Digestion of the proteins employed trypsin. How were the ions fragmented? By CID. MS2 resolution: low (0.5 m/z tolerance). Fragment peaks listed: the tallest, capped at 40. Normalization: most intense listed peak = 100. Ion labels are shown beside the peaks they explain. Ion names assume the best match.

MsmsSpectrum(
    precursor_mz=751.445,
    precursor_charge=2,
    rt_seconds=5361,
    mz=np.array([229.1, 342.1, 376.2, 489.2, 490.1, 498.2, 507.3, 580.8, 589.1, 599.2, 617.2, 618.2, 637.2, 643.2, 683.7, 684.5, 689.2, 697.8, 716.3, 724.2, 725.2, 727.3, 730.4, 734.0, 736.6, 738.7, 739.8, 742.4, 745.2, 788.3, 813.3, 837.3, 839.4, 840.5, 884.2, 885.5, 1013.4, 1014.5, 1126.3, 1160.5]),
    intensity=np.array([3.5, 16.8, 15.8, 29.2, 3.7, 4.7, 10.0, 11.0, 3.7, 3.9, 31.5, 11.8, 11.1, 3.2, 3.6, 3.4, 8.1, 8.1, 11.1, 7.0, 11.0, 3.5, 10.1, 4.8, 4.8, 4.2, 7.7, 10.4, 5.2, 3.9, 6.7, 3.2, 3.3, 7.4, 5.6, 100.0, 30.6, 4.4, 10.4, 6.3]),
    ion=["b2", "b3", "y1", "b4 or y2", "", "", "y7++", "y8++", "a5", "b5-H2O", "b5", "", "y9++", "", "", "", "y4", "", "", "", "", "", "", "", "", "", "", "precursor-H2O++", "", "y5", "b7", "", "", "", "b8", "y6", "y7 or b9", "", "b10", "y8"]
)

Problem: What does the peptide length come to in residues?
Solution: 11 residues.

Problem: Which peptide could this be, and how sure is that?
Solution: DLLFQPVAELK[+229.1629] - 0.99

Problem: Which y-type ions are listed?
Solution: y1, y4, y5, y6, y7, y8 and y9.

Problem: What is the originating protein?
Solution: ATP-dependent 6-phosphofructokinase, platelet type (Pfkp, Q9WUA3), residues 725 to 735.

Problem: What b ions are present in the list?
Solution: b2, b3, b5, b7, b8 and b10.